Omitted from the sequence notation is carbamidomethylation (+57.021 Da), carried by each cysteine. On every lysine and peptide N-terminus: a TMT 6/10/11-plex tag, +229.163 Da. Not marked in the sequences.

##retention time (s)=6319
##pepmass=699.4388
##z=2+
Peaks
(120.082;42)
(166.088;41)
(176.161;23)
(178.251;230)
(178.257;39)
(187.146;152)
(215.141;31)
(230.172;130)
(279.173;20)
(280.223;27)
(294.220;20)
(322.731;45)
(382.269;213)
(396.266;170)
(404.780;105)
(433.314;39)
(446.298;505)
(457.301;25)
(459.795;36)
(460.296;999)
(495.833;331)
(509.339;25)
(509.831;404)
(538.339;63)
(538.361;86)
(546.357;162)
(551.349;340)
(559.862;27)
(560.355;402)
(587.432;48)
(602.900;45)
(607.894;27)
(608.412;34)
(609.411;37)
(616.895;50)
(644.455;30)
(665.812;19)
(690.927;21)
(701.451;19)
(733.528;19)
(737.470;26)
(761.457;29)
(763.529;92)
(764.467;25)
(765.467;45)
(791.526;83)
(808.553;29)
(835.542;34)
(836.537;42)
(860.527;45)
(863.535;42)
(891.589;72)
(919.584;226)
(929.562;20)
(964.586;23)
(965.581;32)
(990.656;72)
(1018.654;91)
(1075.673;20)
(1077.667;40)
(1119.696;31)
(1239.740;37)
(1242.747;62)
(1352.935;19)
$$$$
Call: KGFQVTLF - very high
Modified residues: only the fixed ones | Molecular formula: C62[13C]8H110N12[15N]2O15 | Error: +10.5 ppm | Explained intensity: 54% | Bond coverage: 7 of 7 | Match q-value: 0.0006 | Precursor neutral mass: 1396.863 Da | Termini: one end was not made by the enzyme | Residues whose order the peaks leave open: none
Matched peaks:
166.09,y1
279.17,y2
587.43,b1
644.46,b2
791.53,b3
919.58,b4
460.30,b4++
1018.65,b5
509.83,b5++
1119.70,b6
560.36,b6++
616.90,b7++
551.35,b6-H2O++
607.89,b7-H2O++
763.53,a3
891.59,a4
990.66,a5
690.93,p-NH3++
187.15,internal TL-CO
215.14,internal TL
120.08,immonium F
230.17,tag ion

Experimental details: organism=Desulfitobacterium hafniense DCB-2. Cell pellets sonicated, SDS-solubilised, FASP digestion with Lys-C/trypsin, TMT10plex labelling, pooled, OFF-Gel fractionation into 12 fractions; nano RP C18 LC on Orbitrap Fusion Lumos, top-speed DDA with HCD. Recorded for this sample: strain: DCB-2; material: cells; extract: OFF-Gel peptide fraction; fraction: 11. Proteolysis was carried out with trypsin. Data were collected with HCD fragmentation on Orbitrap Fusion Lumos.